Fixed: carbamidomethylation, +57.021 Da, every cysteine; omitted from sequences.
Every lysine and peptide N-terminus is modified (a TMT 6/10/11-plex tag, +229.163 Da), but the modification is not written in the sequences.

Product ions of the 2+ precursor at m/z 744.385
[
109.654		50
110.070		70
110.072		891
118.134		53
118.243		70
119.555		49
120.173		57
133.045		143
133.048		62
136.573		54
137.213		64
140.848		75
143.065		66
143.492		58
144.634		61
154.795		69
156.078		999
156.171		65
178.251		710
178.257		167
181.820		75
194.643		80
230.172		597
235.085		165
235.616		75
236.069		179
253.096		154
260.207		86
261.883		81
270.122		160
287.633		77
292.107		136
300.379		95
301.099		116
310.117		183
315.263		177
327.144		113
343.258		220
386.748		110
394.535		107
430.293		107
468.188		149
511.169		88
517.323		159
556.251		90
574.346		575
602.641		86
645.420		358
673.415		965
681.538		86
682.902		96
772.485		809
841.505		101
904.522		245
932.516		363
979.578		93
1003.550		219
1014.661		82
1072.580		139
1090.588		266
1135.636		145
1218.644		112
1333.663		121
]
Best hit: LSSGVVCASAGNH (firm, 99%)
Formula: C58[13C]4H103N18[15N]O21S
Monoisotopic mass: 1486.7401 Da
Intensity explained: 67%
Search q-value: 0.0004
Protein's organism: Desulfitobacterium hafniense
Specificity: one end was not made by the enzyme
Order not fixed by the main ion series: none
Assignments: 110.072 -> immonium H, 133.045 -> immonium C(cam), 156.078 -> y1, 230.172 -> cleaved tag, 253.096 -> y2-17, 270.122 -> y2, 310.117 -> y3-17, 315.263 -> a1, 327.144 -> y3, 343.258 -> b1, 430.293 -> b2, 468.188 -> y5-17, 517.323 -> b3, 556.251 -> y6, 574.346 -> b4, 645.420 -> a5, 673.415 -> b5, 772.485 -> b6, 904.522 -> a7, 932.516 -> b7, 1003.550 -> b8, 1072.580 -> b9-18, 1090.588 -> b9, 1218.644 -> b11

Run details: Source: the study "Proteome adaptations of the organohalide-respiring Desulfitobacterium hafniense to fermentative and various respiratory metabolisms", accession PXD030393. In terms of species, the sample is from Desulfitobacterium hafniense DCB-2. Conditions of this sample: strain: DCB-2; material: cells; extract: OFF-Gel peptide fraction; fraction: 10. Enzymatic digestion was performed using trypsin. The mass spectrometer used was Orbitrap Fusion Lumos, with HCD as the fragmentation method.